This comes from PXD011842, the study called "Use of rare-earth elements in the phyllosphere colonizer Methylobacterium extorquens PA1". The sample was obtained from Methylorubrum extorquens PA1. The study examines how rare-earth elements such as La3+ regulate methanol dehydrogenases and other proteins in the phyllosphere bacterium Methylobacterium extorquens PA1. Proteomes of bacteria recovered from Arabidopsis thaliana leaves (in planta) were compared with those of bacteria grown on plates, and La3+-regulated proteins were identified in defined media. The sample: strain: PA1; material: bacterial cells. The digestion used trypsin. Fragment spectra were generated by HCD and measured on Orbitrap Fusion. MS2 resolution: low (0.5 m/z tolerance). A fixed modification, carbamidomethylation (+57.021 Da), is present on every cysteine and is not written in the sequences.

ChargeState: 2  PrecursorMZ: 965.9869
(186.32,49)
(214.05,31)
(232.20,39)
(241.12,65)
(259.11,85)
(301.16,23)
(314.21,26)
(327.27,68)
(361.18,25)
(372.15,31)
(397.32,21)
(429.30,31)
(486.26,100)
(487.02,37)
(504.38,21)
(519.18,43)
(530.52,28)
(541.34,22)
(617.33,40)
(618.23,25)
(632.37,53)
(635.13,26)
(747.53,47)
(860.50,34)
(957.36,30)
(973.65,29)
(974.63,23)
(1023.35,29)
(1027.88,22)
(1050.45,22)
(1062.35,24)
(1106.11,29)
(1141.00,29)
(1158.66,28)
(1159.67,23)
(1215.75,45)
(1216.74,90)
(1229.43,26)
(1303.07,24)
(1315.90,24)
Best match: [+43.0058]-ASGLGGMVGGQLLDLSAEGR
Match probability: 0.90
Elemental formula: C79H135N25O29S | Theoretical neutral mass: 1929.9578 Da | Mass error: +0.7 ppm | Matched intensity: 53% | Cleavages seen: 14 of 19 | Order not fixed by the main ion series: A1-G3, G10-Q11, S16-A17, G19-R20
Annotated peaks: 232.20 = y2 | 241.12 = b3-H2O | 259.11 = b3 | 361.18 = y3 | 372.15 = b4 | 429.30 = b5 | 486.26 = b6 | 519.18 = y5 | 617.33 = b7 | 632.37 = y6 | 747.53 = y7 | 860.50 = y8 | 957.36 = p-H2O++ | 973.65 = y9 | 974.63 = y9 isotope | 1158.66 = y11 | 1159.67 = y11 isotope | 1215.75 = y12